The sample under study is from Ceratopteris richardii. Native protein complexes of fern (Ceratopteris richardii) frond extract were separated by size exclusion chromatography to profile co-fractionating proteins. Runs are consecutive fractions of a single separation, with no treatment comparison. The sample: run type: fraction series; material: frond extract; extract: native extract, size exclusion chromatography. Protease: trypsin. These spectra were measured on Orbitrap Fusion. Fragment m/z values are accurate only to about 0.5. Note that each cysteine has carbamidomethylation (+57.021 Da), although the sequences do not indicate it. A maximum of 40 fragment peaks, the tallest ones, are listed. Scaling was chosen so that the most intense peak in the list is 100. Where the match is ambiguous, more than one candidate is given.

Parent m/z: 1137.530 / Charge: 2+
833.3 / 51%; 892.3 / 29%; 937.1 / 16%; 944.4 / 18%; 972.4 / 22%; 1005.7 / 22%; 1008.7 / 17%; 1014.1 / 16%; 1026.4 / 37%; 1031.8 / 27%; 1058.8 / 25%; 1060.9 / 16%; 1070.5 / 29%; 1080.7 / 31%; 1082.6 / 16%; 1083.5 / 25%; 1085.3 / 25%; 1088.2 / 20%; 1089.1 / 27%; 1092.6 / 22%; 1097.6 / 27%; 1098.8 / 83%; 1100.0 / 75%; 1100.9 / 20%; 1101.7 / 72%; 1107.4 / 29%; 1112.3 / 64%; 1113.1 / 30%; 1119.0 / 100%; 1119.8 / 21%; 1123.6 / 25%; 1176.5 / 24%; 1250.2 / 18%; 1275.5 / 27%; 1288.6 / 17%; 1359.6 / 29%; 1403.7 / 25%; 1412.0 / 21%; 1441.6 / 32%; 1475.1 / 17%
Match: VQAEESVQQVDEVANNVSNSQ
Probability: 0.60
Neutral mass: 2273.045 Da
Identified fragments: 833.3 [y8], 1176.5 [y11], 1275.5 [y12], 1403.7 [y13], 1441.6 [b13]